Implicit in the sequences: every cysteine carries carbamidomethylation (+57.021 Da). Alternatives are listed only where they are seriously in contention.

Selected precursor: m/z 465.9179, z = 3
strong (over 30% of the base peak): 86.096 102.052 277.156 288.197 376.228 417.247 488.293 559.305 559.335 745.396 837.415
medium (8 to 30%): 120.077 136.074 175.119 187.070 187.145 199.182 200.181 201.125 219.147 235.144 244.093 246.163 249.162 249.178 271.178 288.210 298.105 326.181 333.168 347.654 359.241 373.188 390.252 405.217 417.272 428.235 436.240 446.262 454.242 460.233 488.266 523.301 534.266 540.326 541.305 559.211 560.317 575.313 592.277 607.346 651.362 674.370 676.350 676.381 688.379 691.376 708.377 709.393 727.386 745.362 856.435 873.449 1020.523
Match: IYVFQGEAAEIR
Est. probability: 0.99
Molecular formula: C64H98N16O19; Monoisotopic mass: 1394.7194 Da; Mass error: +8.9 ppm; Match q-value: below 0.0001; From protein: Chondroitin sulfate proteoglycan 4 (CSPG4, Q6UVK1); Location: 1247-1258; Neutral mass: 1394.732 Da
Peak labels: 86.096 = imm. L/I, 136.074 = imm. Y, 175.119 = y1, 249.162 = a2, 271.178 = y2-NH3, 277.156 = b2, 288.197 = y2, 373.188 = y7 2+, 376.228 = b3, 417.247 = y3, 460.233 = prec-NH3 3+, 488.293 = y4, 523.301 = b4, 541.305 = y5-H2O, 651.362 = b5, 688.379 = y6, 708.377 = b6, 727.386 = y7-H2O, 745.396 = y7, 837.415 = b7, 856.435 = y8-NH3, 873.449 = y8, 1020.523 = y9

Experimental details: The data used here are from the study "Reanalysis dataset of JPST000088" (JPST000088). The origin of the sample is Homo sapiens. Enzymatic digestion was performed using trypsin. Instrument | TripleTOF 5600.